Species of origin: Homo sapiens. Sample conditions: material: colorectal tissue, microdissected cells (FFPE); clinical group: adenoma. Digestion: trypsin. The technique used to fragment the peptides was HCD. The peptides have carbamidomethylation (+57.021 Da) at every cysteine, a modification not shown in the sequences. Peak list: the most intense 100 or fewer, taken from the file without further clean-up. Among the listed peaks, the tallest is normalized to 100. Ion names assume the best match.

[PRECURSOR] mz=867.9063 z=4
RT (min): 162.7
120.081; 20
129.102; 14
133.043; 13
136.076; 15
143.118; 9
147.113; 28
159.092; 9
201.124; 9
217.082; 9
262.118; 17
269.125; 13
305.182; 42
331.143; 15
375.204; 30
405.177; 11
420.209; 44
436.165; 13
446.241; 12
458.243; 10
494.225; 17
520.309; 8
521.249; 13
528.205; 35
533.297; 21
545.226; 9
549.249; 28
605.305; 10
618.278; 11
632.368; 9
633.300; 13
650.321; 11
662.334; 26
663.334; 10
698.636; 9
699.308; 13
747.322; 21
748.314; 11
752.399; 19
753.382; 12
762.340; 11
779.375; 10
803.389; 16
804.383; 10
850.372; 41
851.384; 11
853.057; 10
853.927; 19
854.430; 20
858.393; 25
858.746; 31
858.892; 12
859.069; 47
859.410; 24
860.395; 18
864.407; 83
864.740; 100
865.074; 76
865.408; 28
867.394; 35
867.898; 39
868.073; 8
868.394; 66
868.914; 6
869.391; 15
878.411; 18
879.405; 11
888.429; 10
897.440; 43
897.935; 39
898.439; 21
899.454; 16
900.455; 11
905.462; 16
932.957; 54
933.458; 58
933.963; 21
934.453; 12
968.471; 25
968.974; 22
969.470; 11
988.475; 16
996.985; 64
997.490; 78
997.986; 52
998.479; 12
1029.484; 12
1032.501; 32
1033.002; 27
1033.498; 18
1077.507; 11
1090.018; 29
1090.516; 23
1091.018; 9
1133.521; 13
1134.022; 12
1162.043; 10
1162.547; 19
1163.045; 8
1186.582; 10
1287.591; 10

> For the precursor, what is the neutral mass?
3467.596 Da, from (m/z − 1.00728) × 4.

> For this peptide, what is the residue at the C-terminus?
K, lysine.

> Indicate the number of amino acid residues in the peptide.
35 residues in total.

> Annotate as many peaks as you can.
{"864.740": "y27³⁺+i", "864.407": "y27³⁺", "997.490": "y20²⁺+i", "865.074": "y27³⁺+2i", "996.985": "y20²⁺", "933.458": "y18²⁺+i", "932.957": "y18²⁺", "997.986": "y20²⁺+2i", "420.209": "y4", "897.440": "y17²⁺", "305.182": "y3", "897.935": "y17²⁺+i", "528.205": "int PGNGSD", "1032.501": "b10", "1090.018": "y22²⁺", "549.249": "b5", "147.113": "y1", "865.408": "y27³⁺+3i", "662.334": "b6", "968.471": "y19²⁺", "1090.516": "y22²⁺+i", "968.974": "y19²⁺+i", "933.963": "y18²⁺+2i", "898.439": "y17²⁺+2i", "533.297": "y5", "854.430": "y16²⁺+i", "120.081": "imm F", "1162.547": "y24²⁺+i", "853.927": "y16²⁺", "860.395": "b8-H2O", "1033.498": "b10+i", "878.411": "b8", "988.475": "y20-NH3²⁺", "803.389": "y15²⁺", "905.462": "y8", "331.143": "b3", "129.102": "y1-H2O", "269.125": "int PGN", "436.165": "int GCFA", "1133.521": "y23²⁺", "133.043": "imm C(cam)", "998.479": "y20²⁺+3i", "1134.022": "y23²⁺+i", "1077.507": "y10", "969.470": "y19²⁺+2i", "888.429": "y17-H2O²⁺", "1287.591": "y27-NH3²⁺", "663.334": "b6+i", "1162.043": "y24²⁺", "159.092": "imm W", "217.082": "int SE", "1091.018": "y22²⁺+2i", "201.124": "int LS", "143.118": "a2", "632.368": "y6", "1163.045": "y24²⁺+2i"}

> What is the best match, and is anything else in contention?
- IGCFALSEPGNGSDAGAASTTARAEGDSWVLN(+0.98)GTK (99%)

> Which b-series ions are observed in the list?
b3, b5, b6, b8 and b10.

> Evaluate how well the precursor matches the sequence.
Calculated m/z 867.9048 implies an error of +1.8 ppm.

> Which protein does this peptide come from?
Short-chain specific acyl-CoA dehydrogenase, mitochondrial (ACADS, P16219), residues 149 to 183.

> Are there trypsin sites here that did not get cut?
The peptide has 1, after R23.